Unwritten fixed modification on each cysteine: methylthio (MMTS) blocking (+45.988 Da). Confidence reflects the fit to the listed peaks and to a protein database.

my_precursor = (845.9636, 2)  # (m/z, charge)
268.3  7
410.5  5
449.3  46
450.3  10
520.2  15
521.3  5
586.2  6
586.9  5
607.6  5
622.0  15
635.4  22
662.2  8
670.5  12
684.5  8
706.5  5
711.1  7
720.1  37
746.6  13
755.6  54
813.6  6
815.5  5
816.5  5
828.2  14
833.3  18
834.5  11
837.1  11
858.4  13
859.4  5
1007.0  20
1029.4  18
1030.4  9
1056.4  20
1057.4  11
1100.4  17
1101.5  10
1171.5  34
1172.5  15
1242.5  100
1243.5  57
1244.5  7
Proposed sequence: VAVHDIPTPVAAAPVAY - almost certain
Formula: C79H123N19O22
Monoisotopic mass: 1689.9090 Da
Matched intensity: 85%
Bond coverage: 9 of 16
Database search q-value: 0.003
Protein match: Uncharacterized protein (BEMITA_LOCUS3597, A0A9P0EYA5)
Location: 284-300
Order not fixed by the main ion series: V1-I6, P7-T8, P9-V10
Interpreted peaks: 449.3 y4 | 450.3 y4 isotope | 520.2 y5 | 521.3 y5 isotope | 586.2 b12 2+ | 622.0 b13 2+ | 635.4 b6 | 662.2 y7 | 670.5 b14 2+ | 720.1 b15 2+ | 755.6 b16 2+ | 815.5 b8-H2O | 833.3 b8 | 834.5 b8 isotope | 837.1 precursor-H2O 2+ | 858.4 y9 | 859.4 y9 isotope | 1029.4 b10 | 1030.4 b10 isotope | 1056.4 y11 | 1057.4 y11 isotope | 1100.4 b11 | 1101.5 b11 isotope | 1171.5 b12 | 1172.5 b12 isotope | 1242.5 b13 | 1243.5 b13 isotope

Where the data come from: Biological source: Bemisia tabaci. Sample conditions: material: whole adult insects; medium: cotton seedlings. Proteolysis was carried out with trypsin. Spectrometer: LTQ Orbitrap Velos. Fragments were measured at unit resolution, so match them within 0.5 m/z.